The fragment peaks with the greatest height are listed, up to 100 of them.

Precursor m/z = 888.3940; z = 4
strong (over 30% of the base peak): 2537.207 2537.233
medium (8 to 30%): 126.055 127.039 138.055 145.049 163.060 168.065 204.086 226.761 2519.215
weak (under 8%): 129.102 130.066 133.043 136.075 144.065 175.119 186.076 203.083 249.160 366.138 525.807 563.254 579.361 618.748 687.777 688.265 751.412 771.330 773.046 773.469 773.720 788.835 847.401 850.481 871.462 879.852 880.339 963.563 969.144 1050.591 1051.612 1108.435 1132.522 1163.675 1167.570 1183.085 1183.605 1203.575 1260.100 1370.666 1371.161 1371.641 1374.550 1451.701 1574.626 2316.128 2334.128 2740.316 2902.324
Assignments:
- 175.119: y1+ +R
- 579.361: y4+ +YIK
- 751.412: y6+ +GD
- 850.481: y7+ +V
- 963.563: y8+ +I
- 1050.591: y9+ +S
- 525.807: y9++
- 1163.675: y10+ +I
- 138.055: oxonium HexNAc fragment
- 144.065: oxonium HexNAc fragment
- 168.065: oxonium HexNAc-2H2O
- 186.076: oxonium HexNAc-H2O
- 204.086: oxonium HexNAc
- 366.138: oxonium HexHexNAc
- 1167.570: Y0++
- 1370.666: Y2++
- 1451.701: Y3++
- 2334.128: Y0+
- 2537.207: Y1+
- 2740.316: Y2+
- 2902.324: Y3+
- 136.075: Imm-Y
Candidate peptides:
  GDSSN[+1216.4229]HSSGNLDISIVGDYIKR [strong]
Elemental formula: C143H232N32O72
Calculated mass: 3549.5476 Da
Error: -0.2 ppm
Observed mass: 3549.547 Da

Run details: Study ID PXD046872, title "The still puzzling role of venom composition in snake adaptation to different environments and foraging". Venoms from five sympatric pit viper species (Bothrocophias hyoprora, Bothrops taeniatus, Bothrops bilineatus smaragdinus, Bothrops brazili, Bothrops atrox) collected in the wild in the Amazon rainforest were compared. The aim was to see whether venom composition relates to arboreal versus terrestrial habitat or to species dispersal. Venom gland transcriptomes served as the database for shotgun proteomics of venoms pooled per species, each injected three times. Sample conditions: material: venom (pooled per species); extract: in-solution tryptic digest (FASP); setting: wild-caught, Amazon rainforest. Proteolysis was carried out with trypsin. MS used: Orbitrap Exploris 480.